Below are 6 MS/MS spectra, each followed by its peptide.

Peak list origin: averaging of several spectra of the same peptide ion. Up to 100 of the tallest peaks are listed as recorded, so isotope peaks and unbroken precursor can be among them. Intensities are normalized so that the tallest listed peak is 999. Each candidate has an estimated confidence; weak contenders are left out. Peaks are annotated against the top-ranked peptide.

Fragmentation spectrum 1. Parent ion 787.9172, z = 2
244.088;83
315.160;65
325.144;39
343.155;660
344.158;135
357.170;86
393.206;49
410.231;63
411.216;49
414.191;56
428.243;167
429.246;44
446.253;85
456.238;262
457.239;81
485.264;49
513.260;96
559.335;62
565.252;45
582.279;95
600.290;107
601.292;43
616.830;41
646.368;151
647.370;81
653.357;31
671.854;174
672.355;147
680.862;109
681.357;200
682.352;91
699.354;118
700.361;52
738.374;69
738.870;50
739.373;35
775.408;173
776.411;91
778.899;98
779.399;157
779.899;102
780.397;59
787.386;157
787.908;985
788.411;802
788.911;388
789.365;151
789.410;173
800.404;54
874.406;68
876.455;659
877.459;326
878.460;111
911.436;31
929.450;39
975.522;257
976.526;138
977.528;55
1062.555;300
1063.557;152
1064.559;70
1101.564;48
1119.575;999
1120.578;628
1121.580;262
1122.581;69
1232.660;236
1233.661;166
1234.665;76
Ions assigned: 446.253 is y4 | 559.335 is y5 +I | 646.368 is y6 +S | 775.408 is y7 +E | 876.455 is y8 +T | 975.522 is y9 +V | 1062.555 is y10 +S | 1119.575 is y11 +G | 1232.660 is y12 +I | 616.830 is y12++ | 680.862 is y13++ +Q | 738.374 is y14++ +N(deam) | 343.155 is b3 +VN(deam)Q | 456.238 is b4 +I | 513.260 is b5 +G | 600.290 is b6 +S | 699.354 is b7 +V | 800.404 is b8 +T | 929.450 is b9 +E | 428.243 is y4-H2O | 1101.564 is y11-H2O | 671.854 is y13-H2O++ | 325.144 is b3-H2O | 582.279 is b6-H2O | 911.436 is b9-H2O | 315.160 is a3 | 485.264 is a5 | 778.899 is precursor-H2O++ | 779.399 is precursor-NH3++ | 787.908 is precursor++ | 244.088 is int. N(deam)Q | 357.170 is int. N(deam)QI | 414.191 is int. N(deam)QIG | 344.158 is b3 M+1 | 429.246 is y4-H2O M+1 | 457.239 is b4 M+1 | 601.292 is b6 M+1 | 647.370 is y6 M+1 | 672.355 is y13-H2O++ M+1 | 700.361 is b7 M+1 | 738.870 is y14++ M+1 | 739.373 is y14++ M+2 | 776.411 is y7 M+1 | 779.899 is precursor-NH3++ M+1 | 780.397 is precursor-NH3++ M+2 | 788.411 is precursor++ M+1 | 788.911 is precursor++ M+2 | 789.410 is precursor++ M+3 | 877.459 is y8 M+1 | 878.460 is y8 M+2 | 976.526 is y9 M+1 | 977.528 is y9 M+2 | 1063.557 is y10 M+1 | 1064.559 is y10 M+2 | 1120.578 is y11 M+1 | 1121.580 is y11 M+2 | 1122.581 is y11 M+3 | 1233.661 is y12 M+1 | 1234.665 is y12 M+2
Top candidate: VN(deam)QIGSVTESIEAVK - 95%
Molecular formula: C67H115N17O26
Explained intensity: 92%
Order not shown by the fragments: E12-K15

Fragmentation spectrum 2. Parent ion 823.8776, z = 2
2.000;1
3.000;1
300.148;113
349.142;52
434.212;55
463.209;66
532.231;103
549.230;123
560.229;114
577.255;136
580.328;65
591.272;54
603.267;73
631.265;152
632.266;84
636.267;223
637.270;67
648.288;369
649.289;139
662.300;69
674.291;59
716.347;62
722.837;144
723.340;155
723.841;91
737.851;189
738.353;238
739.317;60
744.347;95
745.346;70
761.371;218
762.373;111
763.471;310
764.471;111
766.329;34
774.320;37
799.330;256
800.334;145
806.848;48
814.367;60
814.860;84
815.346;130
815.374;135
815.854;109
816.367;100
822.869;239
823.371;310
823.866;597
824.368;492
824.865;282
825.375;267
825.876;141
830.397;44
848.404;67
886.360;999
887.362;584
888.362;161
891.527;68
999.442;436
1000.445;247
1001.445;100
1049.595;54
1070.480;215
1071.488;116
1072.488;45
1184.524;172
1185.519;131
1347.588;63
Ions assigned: 434.212 is y3 +QMR | 549.230 is y4 +D | 636.267 is y5 +S | 799.330 is y6 +Y | 886.360 is y7 +S | 999.442 is y8 +I | 1070.480 is y9 +A | 1184.524 is y10 +N | 1347.588 is y11 +Y | 674.291 is y11++ | 774.320 is y13++ +AE | 300.148 is b3 +VAE | 463.209 is b4 +Y | 577.255 is b5 +N | 648.288 is b6 +A | 761.371 is b7 +I | 848.404 is b8 +S | 560.229 is b5-NH3 | 631.265 is b6-NH3 | 744.347 is b7-NH3 | 830.397 is b8-H2O | 814.860 is precursor-H2O++ | 815.346 is precursor-NH3++ | 823.866 is precursor++ | 349.142 is int. YNA | 632.266 is b6-NH3 M+1 | 637.270 is y5 M+1 | 649.289 is b6 M+1 | 745.346 is b7-NH3 M+1 | 762.373 is b7 M+1 | 800.334 is y6 M+1 | 815.374 is precursor-H2O++ M+1 | 815.854 is precursor-NH3++ M+1 | 816.367 is precursor-NH3++ M+2 | 824.368 is precursor++ M+1 | 824.865 is precursor++ M+2 | 825.375 is precursor++ M+3 | 887.362 is y7 M+1 | 888.362 is y7 M+2 | 1000.445 is y8 M+1 | 1001.445 is y8 M+2 | 1071.488 is y9 M+1 | 1072.488 is y9 M+2 | 1185.519 is y10 M+1
Top candidate: VAEYNAISYSDQMR - 99%
Molecular formula: C70H107N19O25S
Explained intensity: 75%
Order not shown by the fragments: A2-E3, Q12-R14

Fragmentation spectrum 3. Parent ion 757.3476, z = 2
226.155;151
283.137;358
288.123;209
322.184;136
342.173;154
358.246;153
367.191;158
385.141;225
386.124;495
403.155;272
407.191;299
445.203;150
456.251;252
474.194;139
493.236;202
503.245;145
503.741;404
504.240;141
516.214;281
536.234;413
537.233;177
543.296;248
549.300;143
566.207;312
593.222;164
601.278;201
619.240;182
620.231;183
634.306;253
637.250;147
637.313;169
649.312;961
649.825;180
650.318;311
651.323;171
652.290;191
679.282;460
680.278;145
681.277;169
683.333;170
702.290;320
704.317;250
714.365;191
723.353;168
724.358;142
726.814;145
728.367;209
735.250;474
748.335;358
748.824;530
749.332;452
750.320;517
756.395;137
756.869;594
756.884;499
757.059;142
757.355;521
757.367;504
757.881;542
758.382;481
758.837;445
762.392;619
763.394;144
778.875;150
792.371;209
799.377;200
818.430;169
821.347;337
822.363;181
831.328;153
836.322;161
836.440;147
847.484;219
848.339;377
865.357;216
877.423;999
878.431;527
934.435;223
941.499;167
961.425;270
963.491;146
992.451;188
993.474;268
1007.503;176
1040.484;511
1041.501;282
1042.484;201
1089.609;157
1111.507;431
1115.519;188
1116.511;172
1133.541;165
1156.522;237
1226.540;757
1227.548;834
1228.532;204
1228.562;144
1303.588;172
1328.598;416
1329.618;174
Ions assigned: 407.191 is y3 +EMK | 536.234 is y4 +E | 649.312 is y5 +L | 762.392 is y6 +L | 877.423 is y7 +D | 1040.484 is y8 +Y | 1111.507 is y9 +A | 1226.540 is y10 +D | 288.123 is b2 +WT | 403.155 is b3 +D | 474.194 is b4 +A | 637.250 is b5 +Y | 865.357 is b7 +DL | 385.141 is b3-H2O | 619.240 is b5-H2O | 748.335 is precursor-H2O++ | 748.824 is precursor-NH3++ | 537.233 is y4 M+1 | 650.318 is y5 M+1 | 651.323 is y5 M+2 | 749.332 is precursor-NH3++ M+1 | 763.394 is y6 M+1 | 878.431 is y7 M+1 | 1041.501 is y8 M+1 | 1227.548 is y10 M+1 | 1228.532 is y10 M+2 | 1228.562 is y10 M+2
Top candidate: WTDAYDLLEEMK - 99%
Molecular formula: C68H100N14O23S
Explained intensity: 37%
Order not shown by the fragments: W1-T2, E10-K12

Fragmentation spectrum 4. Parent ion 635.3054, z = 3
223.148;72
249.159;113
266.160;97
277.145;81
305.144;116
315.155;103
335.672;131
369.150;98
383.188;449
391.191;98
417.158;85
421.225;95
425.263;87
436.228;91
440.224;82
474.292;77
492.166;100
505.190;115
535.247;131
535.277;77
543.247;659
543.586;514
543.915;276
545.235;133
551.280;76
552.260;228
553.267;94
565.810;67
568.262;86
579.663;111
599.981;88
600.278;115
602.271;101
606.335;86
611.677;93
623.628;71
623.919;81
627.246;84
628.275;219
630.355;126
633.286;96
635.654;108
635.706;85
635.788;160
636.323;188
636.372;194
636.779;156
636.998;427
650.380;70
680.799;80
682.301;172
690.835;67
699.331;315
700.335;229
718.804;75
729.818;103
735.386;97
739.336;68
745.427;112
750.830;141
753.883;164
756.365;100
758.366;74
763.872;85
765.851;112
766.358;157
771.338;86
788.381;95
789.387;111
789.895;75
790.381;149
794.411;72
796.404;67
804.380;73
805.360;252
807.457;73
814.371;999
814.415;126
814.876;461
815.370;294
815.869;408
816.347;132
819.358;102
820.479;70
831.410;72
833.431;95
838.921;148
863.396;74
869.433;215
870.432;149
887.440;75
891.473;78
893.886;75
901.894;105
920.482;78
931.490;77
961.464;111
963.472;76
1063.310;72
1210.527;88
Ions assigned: 421.225 is y3 +HHK | 552.260 is y4 +M | 699.331 is y5 +F | 869.433 is y7 +GL | 680.799 is y12++ | 765.851 is y14++ +GI | 814.371 is y15++ +P | 543.247 is y15+++ | 266.160 is y2-H2O | 682.301 is y5-NH3 | 805.360 is y15-H2O++ | 249.159 is a2 | 383.188 is int. PGID | 543.586 is y15+++ M+1 | 543.915 is y15+++ M+2 | 553.267 is y4 M+1 | 700.335 is y5 M+1 | 766.358 is y14++ M+1 | 814.876 is y15++ M+1 | 815.370 is y15++ M+2 | 815.869 is y15++ M+3 | 870.432 is y7 M+1
Top candidate: YLPGIDGMGMGLFMHHK - 99%
Molecular formula: C86H130N22O21S3
Explained intensity: 44%
Order not shown by the fragments: Y1-L2, G4-I5, D6-M10, G11-L12, H15-K17

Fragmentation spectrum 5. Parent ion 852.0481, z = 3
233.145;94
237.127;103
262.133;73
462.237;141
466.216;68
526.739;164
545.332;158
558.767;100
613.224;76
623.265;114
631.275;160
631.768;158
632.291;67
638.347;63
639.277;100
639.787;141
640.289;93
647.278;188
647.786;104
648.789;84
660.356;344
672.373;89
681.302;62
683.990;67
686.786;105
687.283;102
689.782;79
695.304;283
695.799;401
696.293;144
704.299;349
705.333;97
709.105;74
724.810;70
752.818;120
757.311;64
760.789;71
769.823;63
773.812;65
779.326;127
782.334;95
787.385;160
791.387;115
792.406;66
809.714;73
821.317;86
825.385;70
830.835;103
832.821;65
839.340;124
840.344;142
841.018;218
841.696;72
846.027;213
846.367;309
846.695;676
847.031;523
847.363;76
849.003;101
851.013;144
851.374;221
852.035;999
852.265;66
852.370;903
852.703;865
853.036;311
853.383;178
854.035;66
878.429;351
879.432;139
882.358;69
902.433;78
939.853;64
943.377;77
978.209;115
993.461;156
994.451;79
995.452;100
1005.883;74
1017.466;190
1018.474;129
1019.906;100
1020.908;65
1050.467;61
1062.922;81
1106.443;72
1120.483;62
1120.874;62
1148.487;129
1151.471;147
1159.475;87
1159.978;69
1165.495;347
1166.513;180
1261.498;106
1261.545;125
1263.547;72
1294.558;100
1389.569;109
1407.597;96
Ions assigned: 545.332 is y5 | 660.356 is y6 +D | 791.387 is y7 +M | 878.429 is y8 +S | 993.461 is y9 +D | 1050.467 is y10 +G | 1165.495 is y11 +N(deam) | 647.278 is y12++ +Q | 1407.597 is y13 +N | 704.299 is y13++ | 769.823 is y14++ +M | 1159.475 is y21++ | 237.127 is b2 +VH | 462.237 is b4 +PQ | 672.373 is b6 +PI | 787.385 is b7 +D | 902.433 is b8 +D | 1261.545 is b11 +NMN | 631.275 is b11++ | 1389.569 is b12 +Q | 695.304 is b12++ | 752.818 is b13++ +N(deam) | 882.358 is b16++ +GDS | 1148.487 is y11-NH3 | 695.799 is y13-NH3++ | 686.786 is b12-NH3++ | 846.027 is precursor-H2O+++ | 852.035 is precursor+++ | 631.768 is b11++ M+1 | 647.786 is y12++ M+1 | 687.283 is b12-NH3++ M+1 | 696.293 is y13-NH3++ M+1 | 846.367 is precursor-H2O+++ M+1 | 846.695 is precursor-H2O+++ M+2 | 847.031 is precursor-H2O+++ M+3 | 852.370 is precursor+++ M+1 | 852.703 is precursor+++ M+2 | 853.036 is precursor+++ M+3 | 879.432 is y8 M+1 | 994.451 is y9 M+1 | 1159.978 is y21++ M+1 | 1166.513 is y11 M+1
Top candidate: VHPQPIDDNMNQN(deam)GDSMDTVIGR - 99%
Molecular formula: C103H164N32O40S2
Explained intensity: 64%
Order not shown by the fragments: V1-H2, P3-Q4, P5-I6, T19-R23

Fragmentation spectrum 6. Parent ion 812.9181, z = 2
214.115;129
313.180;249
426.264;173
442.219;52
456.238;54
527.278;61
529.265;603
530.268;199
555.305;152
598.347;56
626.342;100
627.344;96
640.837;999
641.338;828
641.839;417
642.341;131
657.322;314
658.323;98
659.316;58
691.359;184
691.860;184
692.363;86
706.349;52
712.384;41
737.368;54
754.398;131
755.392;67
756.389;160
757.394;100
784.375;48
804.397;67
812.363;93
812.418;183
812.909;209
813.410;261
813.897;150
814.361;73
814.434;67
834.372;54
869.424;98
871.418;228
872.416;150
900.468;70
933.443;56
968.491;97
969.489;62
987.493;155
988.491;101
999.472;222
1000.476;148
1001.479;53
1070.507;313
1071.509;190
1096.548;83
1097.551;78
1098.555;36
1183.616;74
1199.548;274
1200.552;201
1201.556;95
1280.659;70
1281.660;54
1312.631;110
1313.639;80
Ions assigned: 529.265 is y4 | 657.322 is y5 +Q | 756.389 is y6 +V | 871.418 is y7 +D | 999.472 is y8 +Q | 1070.507 is y9 +A | 1199.548 is y10 +E | 1312.631 is y11 +I | 706.349 is y12++ +V | 214.115 is b2 +VN | 313.180 is b3 +V | 426.264 is b4 +I | 555.305 is b5 +E | 626.342 is b6 +A | 754.398 is b7 +Q | 869.424 is b8 +D | 968.491 is b9 +V | 1096.548 is b10 +Q | 737.368 is b7-NH3 | 598.347 is a6 | 804.397 is precursor-NH3++ | 812.909 is precursor++ | 442.219 is int. IEAQ | 456.238 is int. NVIE | 530.268 is y4 M+1 | 658.323 is y5 M+1 | 659.316 is y5 M+2 | 755.392 is b7 M+1 | 757.394 is y6 M+1 | 813.410 is precursor++ M+1 | 872.416 is y7 M+1 | 969.489 is b9 M+1 | 1000.476 is y8 M+1 | 1001.479 is y8 M+2 | 1071.509 is y9 M+1 | 1097.551 is b10 M+1 | 1098.555 is b10 M+2 | 1200.552 is y10 M+1 | 1201.556 is y10 M+2 | 1313.639 is y11 M+1
Top candidate: VNVIEAQDVQPQER - 99%
Molecular formula: C68H113N21O25
Explained intensity: 58%
Order not shown by the fragments: V1-N2, P11-R14

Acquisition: Biological source: Zea mays. Fragmented using CID.